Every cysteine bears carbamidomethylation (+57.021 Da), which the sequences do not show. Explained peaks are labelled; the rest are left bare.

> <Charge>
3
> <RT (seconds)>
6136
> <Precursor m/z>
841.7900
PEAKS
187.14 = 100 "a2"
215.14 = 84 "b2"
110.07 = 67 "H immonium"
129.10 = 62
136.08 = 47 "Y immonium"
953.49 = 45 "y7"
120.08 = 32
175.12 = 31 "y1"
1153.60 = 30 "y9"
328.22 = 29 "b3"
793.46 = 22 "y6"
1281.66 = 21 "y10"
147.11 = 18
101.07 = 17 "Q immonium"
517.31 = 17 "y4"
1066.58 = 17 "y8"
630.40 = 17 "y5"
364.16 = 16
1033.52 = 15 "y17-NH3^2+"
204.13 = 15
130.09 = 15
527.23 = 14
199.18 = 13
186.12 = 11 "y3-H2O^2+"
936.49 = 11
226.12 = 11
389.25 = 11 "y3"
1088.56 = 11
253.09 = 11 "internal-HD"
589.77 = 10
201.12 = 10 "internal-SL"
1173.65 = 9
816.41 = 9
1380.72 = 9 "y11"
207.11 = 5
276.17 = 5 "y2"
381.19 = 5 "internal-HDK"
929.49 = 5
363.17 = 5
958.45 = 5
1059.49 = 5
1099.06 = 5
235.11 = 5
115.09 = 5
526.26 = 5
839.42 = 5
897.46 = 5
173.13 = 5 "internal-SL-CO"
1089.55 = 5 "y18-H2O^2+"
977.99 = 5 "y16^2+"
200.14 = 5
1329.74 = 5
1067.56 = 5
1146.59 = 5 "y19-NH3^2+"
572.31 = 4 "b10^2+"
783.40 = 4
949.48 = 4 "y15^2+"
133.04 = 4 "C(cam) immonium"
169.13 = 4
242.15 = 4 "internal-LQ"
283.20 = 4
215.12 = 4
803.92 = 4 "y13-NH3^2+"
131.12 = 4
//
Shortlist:
#1 TLLLQGHHDKVQSLCYLQLTR (99%)
Modifications: only the fixed ones | Molecular formula: C111H183N33O32S | Calculated mass: 2522.3428 Da | Matched intensity: 66% | Cleavages seen: 15 of 20 | From protein: WD repeat and FYVE domain-containing protein 1 (WDFY1, Q8IWB7) | Taxon: Homo sapiens | Order taken from the database: T1-L2, L4-Q5, H7-K10

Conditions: The sample was prepared from Homo sapiens. Sample conditions: material: primary fibroblasts; treatment: interleukin 1-beta; extract: cytoplasmic fraction; method: Q Exactive, data-dependent, label-free. Cleaved with trypsin. Fragmentation | HCD.